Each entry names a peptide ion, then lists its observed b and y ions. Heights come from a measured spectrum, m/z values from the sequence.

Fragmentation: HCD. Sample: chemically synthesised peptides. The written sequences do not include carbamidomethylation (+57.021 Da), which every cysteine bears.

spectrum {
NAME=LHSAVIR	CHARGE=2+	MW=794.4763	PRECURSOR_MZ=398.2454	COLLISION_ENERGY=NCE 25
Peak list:
175.119 74 [y1];
251.150 498 [b2];
288.203 7 [y2];
338.182 26 [b3];
341.703 630 [y6^2];
387.271 16 [y3];
458.309 118 [y4];
508.288 7 [b5];
545.341 999 [y5];
682.399 52 [y6]
}

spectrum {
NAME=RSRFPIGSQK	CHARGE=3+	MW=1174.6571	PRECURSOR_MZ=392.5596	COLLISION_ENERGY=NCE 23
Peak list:
147.113 195 [y1];
200.624 46 [b3^2];
274.159 34 [b4^2];
275.171 9 [y2];
315.184 21 [y6^2];
362.203 11 [y3];
379.227 54 [b6^2];
400.242 15 [b3];
407.738 109 [b7^2];
419.225 79 [y4];
451.254 454 [b8^2];
510.285 21 [y9^2];
515.283 999 [b9^2];
532.309 19 [y5];
629.362 49 [y6];
776.430 13 [y7]
}

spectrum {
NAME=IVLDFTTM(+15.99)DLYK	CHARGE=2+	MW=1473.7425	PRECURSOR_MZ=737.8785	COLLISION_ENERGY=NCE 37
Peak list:
147.113 138 [y1];
213.160 999 [b2];
310.176 248 [y2];
423.260 140 [y3];
538.287 126 [y4];
685.323 71 [y5];
786.370 183 [y6];
887.418 156 [y7];
1034.486 137 [y8];
1052.497 34 [b9];
1149.513 146 [y9];
1262.597 82 [y10]
}

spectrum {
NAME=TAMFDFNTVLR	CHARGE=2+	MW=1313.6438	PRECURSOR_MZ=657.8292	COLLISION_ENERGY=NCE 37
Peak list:
173.092 738 [b2];
175.119 267 [y1];
288.203 95 [y2];
304.133 105 [b3];
387.271 78 [y3];
488.319 126 [y4];
602.362 222 [y5];
749.430 842 [y6];
864.457 897 [y7];
1011.526 999 [y8];
1142.566 474 [y9];
1213.603 41 [y10]
}

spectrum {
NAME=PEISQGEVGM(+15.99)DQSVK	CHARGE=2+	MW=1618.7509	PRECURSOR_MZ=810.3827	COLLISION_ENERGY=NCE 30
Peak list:
147.113 105 [y1];
227.103 999 [b2];
246.181 33 [y2];
333.213 84 [y3];
340.187 392 [b3];
427.219 117 [b4];
440.216 15 [y8^2];
461.272 114 [y4];
555.277 113 [b5];
576.299 65 [y5];
597.277 28 [y11^2];
612.299 46 [b6];
640.793 30 [y12^2];
697.335 40 [y13^2];
723.334 63 [y6];
741.341 105 [b7];
780.356 323 [y7];
840.410 87 [b8];
879.424 198 [y8];
1008.467 90 [y9];
1044.467 16 [b10];
1065.488 364 [y10];
1159.494 27 [b11];
1193.547 96 [y11];
1280.579 338 [y12];
1393.663 128 [y13];
1522.705 30 [y14]
}

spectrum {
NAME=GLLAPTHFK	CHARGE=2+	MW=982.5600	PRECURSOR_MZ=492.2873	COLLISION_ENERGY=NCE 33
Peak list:
147.113 80 [y1];
171.113 369 [b2];
284.197 586 [b3];
294.181 81 [y2];
315.174 390 [y5^2];
350.692 71 [y6^2];
355.234 65 [b4];
407.235 33 [y7^2];
431.240 170 [y3];
463.777 9 [y8^2];
532.288 82 [y4];
629.341 999 [y5];
700.378 574 [y6];
813.462 342 [y7];
837.462 11 [b8]
}

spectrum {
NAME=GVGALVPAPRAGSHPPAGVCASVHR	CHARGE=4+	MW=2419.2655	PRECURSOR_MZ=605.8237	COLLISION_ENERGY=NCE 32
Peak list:
157.097 165 [b2];
175.119 111 [y1];
214.119 137 [b3];
285.156 66 [b4];
285.161 66 [y5^2];
398.240 44 [b5];
498.278 16 [y4];
527.267 70 [y10^2];
575.793 999 [y11^2];
641.995 624 [y19^3];
675.018 214 [y20^3];
687.838 23 [y13^2];
712.713 187 [y21^3];
729.346 53 [y6];
736.392 84 [y22^3];
749.392 25 [b24^3];
751.868 16 [y15^2];
755.399 512 [y23^3];
828.414 30 [y7];
878.445 24 [y17^2];
885.436 39 [y8];
956.473 28 [y9];
962.490 452 [y19^2];
1005.521 15 [b22^2];
1012.024 23 [y20^2];
1053.526 95 [y10];
1150.579 40 [y11]
}

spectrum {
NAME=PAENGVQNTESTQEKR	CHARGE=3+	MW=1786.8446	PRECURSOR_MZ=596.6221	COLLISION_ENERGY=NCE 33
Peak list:
169.097 528 [b2];
175.119 241 [y1];
280.661 26 [y4^2];
298.140 348 [b3];
303.214 316 [y2];
331.185 95 [y5^2];
374.701 193 [y6^2];
412.183 141 [b4];
432.257 155 [y3];
439.222 59 [y7^2];
469.204 326 [b5];
489.746 128 [y8^2];
546.768 121 [y9^2];
560.315 204 [y4];
568.273 408 [b6];
610.797 171 [y10^2];
660.331 65 [y11^2];
661.363 283 [y5];
688.842 220 [y12^2];
696.331 257 [b7];
745.863 264 [y13^2];
748.395 999 [y6];
810.374 505 [b8];
810.385 505 [y14^2];
845.903 426 [y15^2];
877.437 553 [y7];
911.422 56 [b9];
978.485 305 [y8];
1040.464 26 [b10];
1092.528 322 [y9];
1220.587 150 [y10]
}

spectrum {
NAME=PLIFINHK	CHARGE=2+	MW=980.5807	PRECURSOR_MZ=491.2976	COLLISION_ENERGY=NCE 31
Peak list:
147.113 53 [y1];
211.144 999 [b2];
284.172 254 [y2];
324.228 142 [b3];
329.687 12 [y5^2];
386.229 38 [y6^2];
398.215 250 [y3];
418.245 5 [b7^2];
442.771 29 [y7^2];
471.297 55 [b4];
511.299 192 [y4];
584.381 14 [b5];
658.367 607 [y5];
698.424 19 [b6];
771.451 809 [y6];
835.482 6 [b7];
884.535 332 [y7]
}

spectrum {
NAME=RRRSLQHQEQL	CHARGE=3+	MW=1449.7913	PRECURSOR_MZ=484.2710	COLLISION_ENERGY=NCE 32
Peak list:
132.102 137 [y1];
260.160 134 [y2];
399.246 238 [b6^2];
467.776 402 [b7^2];
531.805 334 [b8^2];
596.326 999 [b9^2];
660.356 275 [b10^2]
}

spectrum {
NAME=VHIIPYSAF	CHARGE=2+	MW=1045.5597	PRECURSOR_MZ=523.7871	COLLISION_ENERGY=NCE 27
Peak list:
166.086 999 [y1];
237.123 308 [y2];
280.681 32 [b5^2];
324.155 46 [y3];
350.219 419 [b3];
362.213 7 [b6^2];
405.729 67 [b7^2];
441.248 11 [b8^2];
463.303 660 [b4];
487.219 6 [y4];
560.355 91 [b5];
584.271 159 [y5];
697.356 44 [y6];
723.419 167 [b6];
810.440 229 [y7];
810.451 229 [b7];
881.488 407 [b8]
}